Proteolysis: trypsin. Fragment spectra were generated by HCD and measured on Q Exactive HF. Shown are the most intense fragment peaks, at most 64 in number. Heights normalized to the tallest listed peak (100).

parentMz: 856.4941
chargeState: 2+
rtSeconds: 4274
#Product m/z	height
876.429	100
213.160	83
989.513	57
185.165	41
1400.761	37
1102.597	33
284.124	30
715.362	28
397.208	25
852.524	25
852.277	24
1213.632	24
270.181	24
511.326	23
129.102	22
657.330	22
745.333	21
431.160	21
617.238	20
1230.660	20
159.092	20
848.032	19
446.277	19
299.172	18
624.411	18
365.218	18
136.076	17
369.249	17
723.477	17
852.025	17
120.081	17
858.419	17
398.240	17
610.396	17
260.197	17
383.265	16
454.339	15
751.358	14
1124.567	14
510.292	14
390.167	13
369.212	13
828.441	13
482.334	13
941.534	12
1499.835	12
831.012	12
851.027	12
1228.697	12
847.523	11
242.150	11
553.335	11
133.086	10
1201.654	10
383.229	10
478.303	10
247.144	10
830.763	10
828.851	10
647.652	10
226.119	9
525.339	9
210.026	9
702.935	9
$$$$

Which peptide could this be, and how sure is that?
1. VLVGLQILPSMDWKI - 99%

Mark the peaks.
immonium W = 159.092, a2 = 185.165, b2 = 213.160, internal LQ = 242.150, y2 = 260.197, internal LVG = 270.181, internal GLQ = 299.172, b4 = 369.249, internal LVGL = 383.265, internal VGLQ = 398.240, internal PSMD = 431.160, y3 = 446.277, a5 = 454.339, b5 = 482.334, b6 = 610.396, internal PSMDW = 617.238, b7 = 723.477, internal PSMDWK = 745.333, y7-H2O = 858.419, y7 = 876.429, y8 = 989.513, y9 = 1102.597, y10-NH3 = 1213.632, y10 = 1230.660, y12 = 1400.761, y13 = 1499.835

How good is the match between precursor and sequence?
Compared with the calculated m/z (856.4944), the error amounts to -0.4 ppm.

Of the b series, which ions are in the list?
b2, b4, b5, b6 and b7.